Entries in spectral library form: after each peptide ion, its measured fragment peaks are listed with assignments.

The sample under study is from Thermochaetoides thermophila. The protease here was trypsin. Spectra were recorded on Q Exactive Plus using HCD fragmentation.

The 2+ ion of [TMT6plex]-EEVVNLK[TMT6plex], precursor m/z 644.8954
110.071	15	?
159.091	5	?
171.113	10	?
173.149	5	?
173.468	21	?
175.119	24	?
176.159	6	?
181.097	12	?
230.170	78	cleaved tag
238.082	8	?
248.180	28	?
252.134	5	?
268.128	7	?
331.217	14	a1
359.212	29	b1
376.275	52	y1
379.704	7	?
416.249	8	?
460.258	11	a2
488.255	47	b2
489.358	22	y2
492.293	8	?
516.312	7	?
517.296	15	?
534.323	17	?
559.329	9	a3
587.322	45	b3
603.402	41	y3
635.893	17	parent-18^2+
636.387	33	parent-17^2+
638.357	8	?
658.404	6	?
671.370	18	?
686.393	38	b4
688.395	15	?
702.471	35	y4
703.372	51	?
732.421	8	?
740.392	5	?
747.435	7	?
757.419	7	?
758.402	35	?
775.429	33	?
800.436	39	b5
801.538	29	y5
818.398	37	?
844.503	5	?
886.977	8	?
889.434	42	?
913.517	23	b6
930.584	26	y6
946.507	5	?
947.510	8	?
960.473	41	?
1059.624	21	?
1061.520	14	?
1071.502	7	?
1113.641	11	?
1114.642	12	?
1116.653	8	?
1130.662	37	?
1131.660	100	?
1134.669	75	?
1158.570	9	?
Confidence in the match: 0.99

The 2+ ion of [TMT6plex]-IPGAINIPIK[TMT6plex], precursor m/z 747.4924
120.080	3	?
136.075	10	?
155.081	3	int(PG)
173.149	6	?
173.465	19	?
173.474	4	?
226.118	8	int(PGA)
229.166	3	?
230.169	84	cleaved tag
248.180	5	?
301.206	5	?
311.207	4	?
315.258	47	a1
339.202	5	int(PGAI)
340.160	3	?
342.249	3	?
343.253	76	b1
376.274	31	y1
408.223	3	?
420.159	3	?
433.296	16	?
436.217	11	?
453.243	11	int(PGAIN)
475.342	6	?
489.359	4	y2
538.333	6	?
549.304	4	?
566.327	18	int(PGAINI)
568.363	8	b4
576.375	6	y9^2+
576.871	6	?
586.411	100	y3
596.360	10	?
667.397	5	?
681.448	5	b5
699.497	12	y4
705.450	6	?
707.353	7	?
734.437	3	?
738.486	4	parent-18^2+
778.392	5	?
790.427	10	?
795.490	20	b6
813.536	13	y5
820.477	4	?
867.966	7	?
868.468	15	?
880.577	4	a7
907.433	10	?
908.574	17	b7
911.512	4	?
919.550	3	?
921.470	3	?
926.620	6	y6
1020.535	7	?
1054.682	5	y8
1118.711	3	b9
1119.605	3	?
1151.731	82	y9
1194.666	4	?
1337.720	13	?
1338.859	6	?
1339.883	12	?
1340.860	6	?
Confidence in the match: 0.99

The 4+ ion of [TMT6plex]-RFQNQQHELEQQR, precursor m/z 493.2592
110.071	100	Imm-H
136.076	15	?
149.540	10	?
149.546	17	?
149.552	27	?
149.560	32	?
149.566	17	?
149.573	10	?
173.470	17	?
175.119	27	y1
230.170	29	cleaved tag
248.181	81	?
345.543	37	?
375.204	17	?
375.898	14	?
376.276	12	?
380.879	51	?
390.210	19	b7^3+
431.237	24	y3
433.225	30	b8^3+
438.256	15	?
449.282	23	?
451.906	9	?
452.254	22	b5^2+
455.799	16	?
457.579	16	?
457.947	11	?
460.766	27	?
463.279	26	?
466.607	9	?
471.289	10	?
471.624	11	?
472.283	31	?
473.329	10	?
478.951	30	?
479.312	82	?
481.938	12	?
487.612	12	?
487.972	33	?
488.756	15	parent-18^4+
489.006	13	parent-17^4+
502.286	42	?
506.322	10	?
516.283	94	b6^2+
517.812	35	?
528.292	10	?
531.809	51	?
559.308	11	?
560.279	48	y4
563.344	18	?
570.814	19	?
584.813	36	b7^2+
621.836	17	?
644.877	9	?
649.335	16	b8^2+
650.346	95	?
653.887	10	?
673.364	75	y5
678.380	9	?
699.880	20	?
754.385	11	?
784.394	9	y6-18
802.407	37	y6
1031.553	11	b6
Confidence in the match: 0.99

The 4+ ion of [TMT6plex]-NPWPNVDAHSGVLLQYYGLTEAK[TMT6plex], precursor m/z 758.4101
101.071	6	Imm-Q
110.071	9	Imm-H
120.080	9	?
136.075	95	Imm-Y
159.091	6	Imm-W
173.462	7	?
173.472	9	?
230.169	19	cleaved tag
231.097	8	int(TE)
248.180	14	?
294.180	8	?
299.138	6	?
300.178	8	?
344.212	16	b1
376.274	57	y1
384.154	6	int(YYG)
447.311	82	y2
477.320	9	?
491.300	7	?
540.333	6	?
558.343	7	y3-18
576.354	55	y3
597.353	9	?
620.367	24	?
627.344	21	b3
630.819	6	b9^2+
674.334	15	b10^2+
677.401	74	y4
691.418	7	?
693.839	10	b11-18^2+
702.845	26	b11^2+
738.383	21	?
744.432	6	?
746.364	7	?
750.436	14	?
752.379	79	b12^2+
790.488	16	y5
794.924	9	?
800.416	6	?
808.419	6	?
808.922	95	b13^2+
829.499	10	y6-18
847.507	49	y6
851.466	7	?
865.464	64	b14^2+
872.482	22	?
873.975	17	?
915.497	10	?
928.995	6	?
929.492	100	b15^2+
946.554	33	?
997.024	7	?
997.530	10	?
1007.541	8	?
1010.570	11	y7
1011.024	28	b16^2+
1035.545	31	?
1052.536	16	b7
1121.068	14	b18^2+
1123.570	13	b8
1142.678	7	?
1239.730	8	?
1260.627	7	b9
1328.716	6	?
Confidence in the match: 0.90

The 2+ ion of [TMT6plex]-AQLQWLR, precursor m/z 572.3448
110.071	15	?
120.081	7	?
136.075	6	?
158.092	10	y1-17
159.091	26	Imm-W
173.149	5	?
173.468	39	?
175.119	61	y1
230.170	67	cleaved tag
248.180	23	?
271.176	14	y2-17
273.211	7	a1
301.207	14	b1
315.259	14	?
343.253	31	?
365.237	9	?
376.275	34	?
429.265	21	b2
456.338	21	?
457.254	8	y3-17
473.327	19	?
474.282	6	y3
489.358	6	?
505.317	10	?
514.354	6	a3
528.973	5	?
542.350	22	b3
551.329	6	?
563.833	6	parent-17^2+
569.420	16	?
576.355	23	?
579.335	6	?
579.837	7	?
599.881	8	?
602.338	6	y4
603.339	7	?
635.882	6	?
638.384	10	?
639.368	6	?
640.459	11	?
642.411	5	a4
670.408	75	b4
685.918	7	?
689.438	24	?
715.428	7	y5
752.448	7	?
769.503	11	?
802.524	35	?
816.438	7	?
828.495	12	a5
839.461	5	b5-17
843.482	18	y6
856.487	45	b5
914.518	20	?
915.607	9	?
969.570	19	b6
972.536	6	?
985.549	8	?
986.553	43	?
987.645	20	?
988.563	75	?
989.562	100	?
989.656	20	?
990.653	27	?
Confidence in the match: 0.99